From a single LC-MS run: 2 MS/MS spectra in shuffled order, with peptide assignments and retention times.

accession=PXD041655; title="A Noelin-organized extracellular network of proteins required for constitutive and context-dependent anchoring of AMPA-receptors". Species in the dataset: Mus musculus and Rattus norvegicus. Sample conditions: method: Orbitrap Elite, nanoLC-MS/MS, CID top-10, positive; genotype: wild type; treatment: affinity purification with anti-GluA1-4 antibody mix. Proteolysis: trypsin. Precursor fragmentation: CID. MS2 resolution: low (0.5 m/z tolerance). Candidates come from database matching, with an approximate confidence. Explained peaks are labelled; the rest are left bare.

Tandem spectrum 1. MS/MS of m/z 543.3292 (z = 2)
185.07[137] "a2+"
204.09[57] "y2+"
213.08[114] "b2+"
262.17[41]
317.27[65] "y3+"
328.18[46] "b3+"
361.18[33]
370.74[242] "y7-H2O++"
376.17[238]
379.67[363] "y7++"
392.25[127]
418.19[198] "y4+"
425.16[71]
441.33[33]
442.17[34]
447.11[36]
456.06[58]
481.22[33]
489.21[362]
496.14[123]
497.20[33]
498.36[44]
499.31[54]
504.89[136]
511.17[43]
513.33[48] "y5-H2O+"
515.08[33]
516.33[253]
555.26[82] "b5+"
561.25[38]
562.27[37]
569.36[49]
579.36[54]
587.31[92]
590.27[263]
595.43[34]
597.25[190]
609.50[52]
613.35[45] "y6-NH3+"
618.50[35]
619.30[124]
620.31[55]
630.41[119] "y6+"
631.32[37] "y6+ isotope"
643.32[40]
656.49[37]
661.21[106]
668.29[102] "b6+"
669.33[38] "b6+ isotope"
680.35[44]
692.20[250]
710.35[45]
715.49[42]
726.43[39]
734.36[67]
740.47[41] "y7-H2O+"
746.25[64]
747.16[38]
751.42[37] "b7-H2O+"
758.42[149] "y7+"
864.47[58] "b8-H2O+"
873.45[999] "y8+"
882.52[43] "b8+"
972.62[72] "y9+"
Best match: IVDQVITIGK
Match confidence: 99%
Retention time: 44.7 min

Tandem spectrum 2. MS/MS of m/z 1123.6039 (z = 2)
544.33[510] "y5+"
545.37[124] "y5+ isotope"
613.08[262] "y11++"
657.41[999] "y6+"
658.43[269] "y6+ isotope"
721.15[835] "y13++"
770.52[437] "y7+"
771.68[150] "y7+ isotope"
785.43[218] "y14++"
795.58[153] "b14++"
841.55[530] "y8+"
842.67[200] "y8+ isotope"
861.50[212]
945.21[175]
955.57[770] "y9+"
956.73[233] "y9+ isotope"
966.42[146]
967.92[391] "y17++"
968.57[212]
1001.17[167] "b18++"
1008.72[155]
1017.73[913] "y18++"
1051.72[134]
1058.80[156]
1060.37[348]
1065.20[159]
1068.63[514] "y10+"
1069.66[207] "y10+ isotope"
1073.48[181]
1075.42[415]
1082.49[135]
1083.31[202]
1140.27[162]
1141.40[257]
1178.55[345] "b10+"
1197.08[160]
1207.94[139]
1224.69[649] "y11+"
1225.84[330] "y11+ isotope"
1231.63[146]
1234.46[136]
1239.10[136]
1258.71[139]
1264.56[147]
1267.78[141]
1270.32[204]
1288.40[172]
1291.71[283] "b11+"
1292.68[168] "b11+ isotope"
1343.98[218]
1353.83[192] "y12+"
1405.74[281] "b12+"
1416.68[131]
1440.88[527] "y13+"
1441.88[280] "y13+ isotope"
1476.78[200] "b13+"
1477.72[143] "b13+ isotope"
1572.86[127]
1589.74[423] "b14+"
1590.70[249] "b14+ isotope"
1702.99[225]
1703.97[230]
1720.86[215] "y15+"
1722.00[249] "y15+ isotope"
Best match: LVVVDC[+47.9847]ESERLNAILGQIVK
Match confidence: 90%
Retention time: 73.3 min